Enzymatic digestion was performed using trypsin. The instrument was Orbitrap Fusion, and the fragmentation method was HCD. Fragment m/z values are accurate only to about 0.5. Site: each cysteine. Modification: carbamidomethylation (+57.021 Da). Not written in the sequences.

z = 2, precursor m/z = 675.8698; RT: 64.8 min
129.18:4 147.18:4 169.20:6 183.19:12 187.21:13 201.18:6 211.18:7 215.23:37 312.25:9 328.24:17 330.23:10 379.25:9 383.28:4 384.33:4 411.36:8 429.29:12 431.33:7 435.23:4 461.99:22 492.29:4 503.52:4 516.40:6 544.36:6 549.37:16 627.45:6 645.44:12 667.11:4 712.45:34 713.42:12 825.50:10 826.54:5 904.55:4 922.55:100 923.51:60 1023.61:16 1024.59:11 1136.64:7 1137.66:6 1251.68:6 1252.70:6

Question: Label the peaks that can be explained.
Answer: y1 +K (147.18) | y3 +TM (379.25) | y4 +L (492.29) | y5 +G (549.37) | y6 +Y (712.45) | y7 +I (825.50) | y8 +P (922.55) | y8(2+) (461.99) | y9 +T (1023.61) | y10 +L (1136.64) | y11 +D (1251.68) | b2 +VD (215.23) | b3 +L (328.24) | b4 +T (429.29) | y1-18 (129.18) | y8-18 (904.55) | y9-18(2+) (503.52) | b4-18 (411.36) | a2 (187.21) | parent-18(2+) (667.11) | y6 isotope (713.42) | y7 isotope (826.54) | y8 isotope (923.51) | y9 isotope (1024.59) | y10 isotope (1137.66) | y11 isotope (1252.70)

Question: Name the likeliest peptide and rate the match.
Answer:
#1 VDLTPIYGLTMK - confident

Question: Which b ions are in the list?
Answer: b2, b3 and b4.

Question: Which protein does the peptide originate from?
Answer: Cytochrome P450 1A2 (CYP1A2, P05177), residues 489 to 500.